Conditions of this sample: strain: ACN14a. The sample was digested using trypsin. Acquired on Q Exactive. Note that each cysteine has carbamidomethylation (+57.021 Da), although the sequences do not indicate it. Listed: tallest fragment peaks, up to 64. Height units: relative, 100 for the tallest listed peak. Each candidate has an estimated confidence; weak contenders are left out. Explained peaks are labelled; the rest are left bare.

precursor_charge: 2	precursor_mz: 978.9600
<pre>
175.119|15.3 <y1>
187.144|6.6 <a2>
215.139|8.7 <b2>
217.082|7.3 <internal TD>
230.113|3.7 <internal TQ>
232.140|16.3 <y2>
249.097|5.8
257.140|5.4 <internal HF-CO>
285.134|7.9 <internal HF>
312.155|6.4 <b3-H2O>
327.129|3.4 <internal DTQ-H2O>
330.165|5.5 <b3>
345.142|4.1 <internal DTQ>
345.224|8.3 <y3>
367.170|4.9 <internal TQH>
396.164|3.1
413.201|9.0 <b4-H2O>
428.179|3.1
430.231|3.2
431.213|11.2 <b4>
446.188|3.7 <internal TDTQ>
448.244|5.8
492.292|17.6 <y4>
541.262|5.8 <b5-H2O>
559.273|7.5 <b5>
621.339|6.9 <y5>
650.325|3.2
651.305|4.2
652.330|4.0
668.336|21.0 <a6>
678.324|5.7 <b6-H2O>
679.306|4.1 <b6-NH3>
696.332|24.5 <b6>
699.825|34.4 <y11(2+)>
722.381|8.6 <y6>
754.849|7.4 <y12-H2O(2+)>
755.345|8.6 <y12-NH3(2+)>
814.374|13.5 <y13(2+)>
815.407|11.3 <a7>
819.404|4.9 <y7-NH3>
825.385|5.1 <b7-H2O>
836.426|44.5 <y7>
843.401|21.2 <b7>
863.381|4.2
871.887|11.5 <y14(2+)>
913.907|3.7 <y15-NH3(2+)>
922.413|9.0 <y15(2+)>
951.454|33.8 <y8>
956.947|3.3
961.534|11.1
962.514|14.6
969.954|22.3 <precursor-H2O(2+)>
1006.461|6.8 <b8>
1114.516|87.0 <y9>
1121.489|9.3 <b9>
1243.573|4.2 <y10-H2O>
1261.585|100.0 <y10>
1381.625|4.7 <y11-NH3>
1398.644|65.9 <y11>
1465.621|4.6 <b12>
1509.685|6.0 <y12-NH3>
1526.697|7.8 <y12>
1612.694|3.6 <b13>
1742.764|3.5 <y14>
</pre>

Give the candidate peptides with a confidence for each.
LTDTQHFYDNTEFLGR (0.99)

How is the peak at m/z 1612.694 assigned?
m/z 1612.694, ion b13, the first 13 residues (LTDTQHFYDNTEF), charge 1+.